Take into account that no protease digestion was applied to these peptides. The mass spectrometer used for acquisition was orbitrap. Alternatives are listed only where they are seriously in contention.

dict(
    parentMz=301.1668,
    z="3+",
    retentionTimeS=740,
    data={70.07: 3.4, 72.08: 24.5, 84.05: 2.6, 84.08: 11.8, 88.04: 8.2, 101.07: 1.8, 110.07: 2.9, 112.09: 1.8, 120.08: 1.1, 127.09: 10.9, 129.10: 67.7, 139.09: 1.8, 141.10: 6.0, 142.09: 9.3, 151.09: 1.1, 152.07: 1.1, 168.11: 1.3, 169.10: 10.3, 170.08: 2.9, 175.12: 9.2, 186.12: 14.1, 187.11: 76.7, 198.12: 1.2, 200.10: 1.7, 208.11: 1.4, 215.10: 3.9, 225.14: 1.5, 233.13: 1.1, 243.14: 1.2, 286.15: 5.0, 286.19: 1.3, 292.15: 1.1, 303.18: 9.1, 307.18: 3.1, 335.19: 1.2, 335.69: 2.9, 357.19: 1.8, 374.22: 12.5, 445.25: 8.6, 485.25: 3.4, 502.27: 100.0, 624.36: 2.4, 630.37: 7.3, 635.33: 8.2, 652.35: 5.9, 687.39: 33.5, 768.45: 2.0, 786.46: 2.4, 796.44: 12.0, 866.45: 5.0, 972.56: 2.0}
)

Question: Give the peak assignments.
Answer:
175.12 y1+ +R
303.18 y2+ +Q
374.22 y3+ +A
445.25 y4+ +A
502.27 y5+ +G
630.37 y6+ +K
687.39 y7+ +G
786.46 y8+ +V
215.10 b2+ +DV
286.15 y2-NH3+
357.19 y3-NH3+
485.25 y5-NH3+
307.18 y6-NH3++
335.69 y7-NH3++
88.04 a1+
187.11 a2+
186.12 int. GK
200.10 int. AQ
243.14 int. GKG
72.08 immonium V
84.05 immonium Q-NH3
84.08 immonium K-NH3
101.07 immonium Q
112.09 immonium R-NH3

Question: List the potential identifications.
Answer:
- DVGKGAAQR [near certain]

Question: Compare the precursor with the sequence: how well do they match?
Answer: theoretical_mz=301.1665; error=+0.9 ppm.

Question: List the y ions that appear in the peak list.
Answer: y1, y2, y3, y4, y5, y6, y7 and y8.

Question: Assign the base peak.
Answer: The annotation at m/z 502.27 is y5+, which stands for the last 5 residues (GAAQR), charge 1+.